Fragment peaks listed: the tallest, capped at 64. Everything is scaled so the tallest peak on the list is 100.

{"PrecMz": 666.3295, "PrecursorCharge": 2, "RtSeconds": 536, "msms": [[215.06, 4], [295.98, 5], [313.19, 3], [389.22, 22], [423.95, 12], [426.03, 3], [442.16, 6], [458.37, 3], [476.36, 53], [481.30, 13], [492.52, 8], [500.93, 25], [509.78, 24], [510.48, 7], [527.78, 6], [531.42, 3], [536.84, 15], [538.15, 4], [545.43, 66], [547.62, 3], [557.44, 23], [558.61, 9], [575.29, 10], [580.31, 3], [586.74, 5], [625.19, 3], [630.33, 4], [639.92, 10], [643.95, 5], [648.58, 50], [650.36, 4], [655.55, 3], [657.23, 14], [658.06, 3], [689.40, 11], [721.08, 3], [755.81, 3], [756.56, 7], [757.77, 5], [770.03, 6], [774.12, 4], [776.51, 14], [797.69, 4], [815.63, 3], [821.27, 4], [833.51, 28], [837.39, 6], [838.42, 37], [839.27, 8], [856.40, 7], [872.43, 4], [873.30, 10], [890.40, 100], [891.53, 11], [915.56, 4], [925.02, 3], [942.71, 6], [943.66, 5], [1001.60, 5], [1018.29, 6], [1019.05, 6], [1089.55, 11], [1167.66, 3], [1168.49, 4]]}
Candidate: EIAQGGSNVSGGQK, probability 0.99
Modified residues: none
Chemical formula: C53H90N18O22
Error: -2.4 ppm
Explained intensity: 62%
Bond coverage: 9 of 13
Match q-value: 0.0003
Neutral mass: 1330.644 Da
Order not shown by the fragments: E1-I2, G11-K14
Ions assigned: 389.22 -> y4, 476.36 -> y5, 575.29 -> y6, 689.40 -> y7, 776.51 -> y8, 833.51 -> y9, 890.40 -> y10, 509.78 -> y11^2+, 1089.55 -> y12, 545.43 -> y12^2+, 442.16 -> b4, 856.40 -> b9, 872.43 -> y10-H2O, 500.93 -> y11-H2O^2+, 481.30 -> b5-H2O, 838.42 -> b9-H2O, 1167.66 -> b13-H2O, 1168.49 -> b13-NH3, 657.23 -> p-H2O^2+, 839.27 -> b9-H2O iso1, 891.53 -> y10 iso1

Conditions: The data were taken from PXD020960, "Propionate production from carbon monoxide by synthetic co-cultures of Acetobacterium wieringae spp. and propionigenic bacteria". Species in the dataset: Acetobacterium wieringae and Anaerotignum neopropionicum DSM 3847. Cell pellets lysed in SDS buffer with sonication; 60 µg protein run shortly on SDS-PAGE, lane cut into four slices, reduced, alkylated, in-gel trypsin digested, C18 cleanup; nanoLC C18 reversed phase, LTQ-Orbitrap XL positive mode, data-dependent CID MS/MS, label-free quantitation. Sample conditions: strain: Acetobacterium wieringae strain JM + Anaerotignum neopropionicum DSM 3847; material: cell pellet; treatment: carbon monoxide with 20 mM acetate; medium: basal medium with 1 mM formate, 0.1 g/L yeast extract, 20 mM acetate, CO/N2/CO2 (50:30:20) headspace; time: day 4; extract: SDS lysate, in-gel trypsin digest; fraction: gel slice 1. Digestion enzyme: trypsin. Fragmentation was carried out by CID. The fragment scans are low resolution (about ±0.5 m/z).